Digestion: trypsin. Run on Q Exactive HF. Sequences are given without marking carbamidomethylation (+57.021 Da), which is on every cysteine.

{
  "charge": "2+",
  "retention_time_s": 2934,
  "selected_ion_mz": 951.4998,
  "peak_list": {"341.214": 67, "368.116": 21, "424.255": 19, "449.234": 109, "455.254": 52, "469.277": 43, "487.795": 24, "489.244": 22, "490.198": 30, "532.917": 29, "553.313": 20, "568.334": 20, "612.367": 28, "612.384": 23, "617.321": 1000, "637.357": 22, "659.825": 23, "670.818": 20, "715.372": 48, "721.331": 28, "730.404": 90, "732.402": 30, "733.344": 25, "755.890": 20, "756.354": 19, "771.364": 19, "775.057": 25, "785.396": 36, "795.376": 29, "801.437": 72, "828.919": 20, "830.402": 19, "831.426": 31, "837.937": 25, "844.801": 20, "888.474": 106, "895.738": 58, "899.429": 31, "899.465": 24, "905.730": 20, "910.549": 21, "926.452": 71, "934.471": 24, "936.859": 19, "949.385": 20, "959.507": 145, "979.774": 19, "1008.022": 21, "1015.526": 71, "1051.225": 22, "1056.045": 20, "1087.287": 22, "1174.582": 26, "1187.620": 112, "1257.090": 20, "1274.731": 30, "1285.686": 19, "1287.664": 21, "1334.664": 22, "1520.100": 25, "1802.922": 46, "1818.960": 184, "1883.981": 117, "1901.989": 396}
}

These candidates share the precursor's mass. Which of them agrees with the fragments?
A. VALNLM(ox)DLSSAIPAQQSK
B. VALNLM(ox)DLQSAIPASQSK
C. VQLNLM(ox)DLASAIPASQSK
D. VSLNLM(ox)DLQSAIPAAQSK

(C)
Matched b and y ions stand at 1 for A, 7 for B, 16 for C and 1 for D.

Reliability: near certain, 99%
Annotated peaks: 341.214 [b_3], 449.234 [y_4], 455.254 [b_4], 469.277 [int. QLNL], 568.334 [b_5], 617.321 [y_6], 715.372 [b_6], 730.404 [y_7], 801.437 [y_8], 828.919 [y_16-H2O²⁺], 830.402 [b_7], 837.937 [y_16²⁺], 888.474 [y_9], 926.452 [b_8-NH3], 959.507 [y_10], 1187.620 [y_12], 1285.686 [b_12], 1334.664 [y_13], 1802.922 [y_17], 1901.989 [precursor]